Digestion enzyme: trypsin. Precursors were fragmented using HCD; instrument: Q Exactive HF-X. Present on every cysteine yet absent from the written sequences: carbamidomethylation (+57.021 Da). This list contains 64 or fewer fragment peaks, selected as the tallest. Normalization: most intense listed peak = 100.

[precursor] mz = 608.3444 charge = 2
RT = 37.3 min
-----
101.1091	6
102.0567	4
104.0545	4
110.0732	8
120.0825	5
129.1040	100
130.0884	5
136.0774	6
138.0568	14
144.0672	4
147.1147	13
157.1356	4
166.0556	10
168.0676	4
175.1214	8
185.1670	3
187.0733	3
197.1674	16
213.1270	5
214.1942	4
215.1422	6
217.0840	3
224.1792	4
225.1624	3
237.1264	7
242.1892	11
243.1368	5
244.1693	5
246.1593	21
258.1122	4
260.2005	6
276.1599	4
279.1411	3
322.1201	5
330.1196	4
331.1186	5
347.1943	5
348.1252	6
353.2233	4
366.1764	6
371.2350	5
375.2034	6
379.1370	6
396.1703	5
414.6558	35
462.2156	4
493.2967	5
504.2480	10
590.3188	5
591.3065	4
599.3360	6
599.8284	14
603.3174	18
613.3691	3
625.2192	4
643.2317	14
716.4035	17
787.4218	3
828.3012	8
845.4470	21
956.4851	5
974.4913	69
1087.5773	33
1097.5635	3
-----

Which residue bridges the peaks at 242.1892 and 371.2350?
Gap: 129.0458 | Match: glutamate (E) | Residue mass: 129.0426

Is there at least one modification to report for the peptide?
No, none.

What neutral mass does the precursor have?
1214.674 Da, found by subtracting 1.00728 from the m/z and multiplying the difference by 2.

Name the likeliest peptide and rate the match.
1. KIEELVEEAR (99%)

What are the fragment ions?
y8 (974.4913) | y9 (1087.5773) | y7 (845.4470) | y2 (246.1593) | y5 (603.3174) | y6 (716.4035) | parent-17^2 (599.8284) | b2 (242.1892) | y4 (504.2480) | y1 (175.1214) | parent-18^2 (599.3360) | a1 (101.1091) | y3 (375.2034) | internal-IE-28 (215.1422) | y8-18 (956.4851) | internal-IE (243.1368) | b3 (371.2350) | imm E (102.0567) | a2 (214.1942) | b2-18 (224.1792) | b3-18 (353.2233) | b2-17 (225.1624) | b5 (613.3691)

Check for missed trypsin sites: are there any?
Missed cleavage count: 1; located after K1.

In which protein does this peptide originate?
TIGR00282 family metallophosphoesterase (MX635_06760, A0AAW8RAV4, Carnobacterium divergens), residues 131 to 140 (other genes whose proteins hold it: 1).

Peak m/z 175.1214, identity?
At m/z 175.1214: y1, corresponding to the last residue (R), charge 1+.